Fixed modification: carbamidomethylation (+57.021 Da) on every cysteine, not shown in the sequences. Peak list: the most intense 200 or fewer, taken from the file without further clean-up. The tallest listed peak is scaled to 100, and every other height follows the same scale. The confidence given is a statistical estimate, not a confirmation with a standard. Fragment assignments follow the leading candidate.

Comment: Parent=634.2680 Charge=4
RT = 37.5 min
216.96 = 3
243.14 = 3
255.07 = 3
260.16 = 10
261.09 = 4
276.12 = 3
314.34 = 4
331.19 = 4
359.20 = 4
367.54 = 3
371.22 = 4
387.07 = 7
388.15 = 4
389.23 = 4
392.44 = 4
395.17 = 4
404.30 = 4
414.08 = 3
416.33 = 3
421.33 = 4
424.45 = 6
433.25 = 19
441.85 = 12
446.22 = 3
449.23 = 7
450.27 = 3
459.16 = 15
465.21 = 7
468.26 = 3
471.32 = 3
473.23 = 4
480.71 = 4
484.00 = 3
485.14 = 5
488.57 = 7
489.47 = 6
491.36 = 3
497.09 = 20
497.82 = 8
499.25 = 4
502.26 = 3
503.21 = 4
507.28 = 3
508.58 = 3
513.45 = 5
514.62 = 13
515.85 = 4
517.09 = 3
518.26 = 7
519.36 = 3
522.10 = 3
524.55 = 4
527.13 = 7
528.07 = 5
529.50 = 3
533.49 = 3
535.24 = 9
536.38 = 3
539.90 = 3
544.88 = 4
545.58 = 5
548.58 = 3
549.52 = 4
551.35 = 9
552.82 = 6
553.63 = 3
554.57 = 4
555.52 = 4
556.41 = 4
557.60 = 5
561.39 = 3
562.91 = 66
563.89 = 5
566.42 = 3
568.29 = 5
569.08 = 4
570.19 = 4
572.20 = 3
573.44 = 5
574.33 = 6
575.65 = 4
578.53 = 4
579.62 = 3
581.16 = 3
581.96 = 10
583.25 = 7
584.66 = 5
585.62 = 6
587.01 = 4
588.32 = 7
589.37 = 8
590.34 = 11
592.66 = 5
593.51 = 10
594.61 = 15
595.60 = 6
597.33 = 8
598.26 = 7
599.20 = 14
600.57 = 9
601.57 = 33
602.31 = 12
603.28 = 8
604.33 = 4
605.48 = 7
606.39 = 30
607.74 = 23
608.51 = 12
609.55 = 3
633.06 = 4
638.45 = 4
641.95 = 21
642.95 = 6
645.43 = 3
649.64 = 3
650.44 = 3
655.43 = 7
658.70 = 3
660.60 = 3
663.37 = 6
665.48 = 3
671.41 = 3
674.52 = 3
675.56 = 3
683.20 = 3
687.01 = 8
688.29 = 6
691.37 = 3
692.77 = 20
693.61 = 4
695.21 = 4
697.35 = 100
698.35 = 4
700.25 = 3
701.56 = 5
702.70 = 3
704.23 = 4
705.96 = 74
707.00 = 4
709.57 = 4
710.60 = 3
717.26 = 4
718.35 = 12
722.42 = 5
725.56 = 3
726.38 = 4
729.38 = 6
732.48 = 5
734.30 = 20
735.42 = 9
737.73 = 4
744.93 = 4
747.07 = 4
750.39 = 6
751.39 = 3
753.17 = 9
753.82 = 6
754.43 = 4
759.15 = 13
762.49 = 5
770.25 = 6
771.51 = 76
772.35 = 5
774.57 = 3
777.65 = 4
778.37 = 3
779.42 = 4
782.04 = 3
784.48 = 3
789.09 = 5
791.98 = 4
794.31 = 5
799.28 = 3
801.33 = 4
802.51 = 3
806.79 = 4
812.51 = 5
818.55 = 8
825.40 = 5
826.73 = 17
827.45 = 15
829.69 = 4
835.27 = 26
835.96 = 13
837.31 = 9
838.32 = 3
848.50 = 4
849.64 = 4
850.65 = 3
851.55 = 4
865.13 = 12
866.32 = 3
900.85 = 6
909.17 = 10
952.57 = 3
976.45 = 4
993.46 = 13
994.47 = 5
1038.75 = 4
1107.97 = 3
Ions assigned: 449.23 is y4; 663.37 is y6; 750.39 is y7; 641.95 is y13++; 705.96 is y14++; 771.51 is y15++; 514.62 is y15+++; 835.27 is y16++; 692.77 is y19+++; 759.15 is y21+++; 260.16 is b2; 331.19 is b3; 459.16 is b4; 606.39 is b5; 734.30 is b6; 993.46 is b8; 562.91 is b9++; 837.31 is y8 or a7; 735.42 is b6 13C; 751.39 is y7 13C; 994.47 is b8 13C
Candidate peptides:
- MQAQM(+15.99)QMQMQGGDTDSSTLGHHV - 80%
- M(+15.99)QAQMQMQMQGGDTDSSTLGHHV - 10%
- MQAQMQM(+15.99)QMQGGDTDSSTLGHHV - 5%
Same sequence; the site is what is uncertain.
Protein match: Septin-2 (Septin2, Q91Y81); Position in protein: 339-361; Species: Rattus norvegicus

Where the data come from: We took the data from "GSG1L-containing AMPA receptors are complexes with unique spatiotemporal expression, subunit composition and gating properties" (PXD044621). This one is from Rattus norvegicus. Conditions of this sample: material: brain membranes; extract: affinity purified protein complexes, in-gel tryptic digest. Digest: trypsin. Tandem mass spectra were obtained on LTQ Orbitrap Elite. Low-resolution MS/MS; allow 0.5 m/z on fragment masses.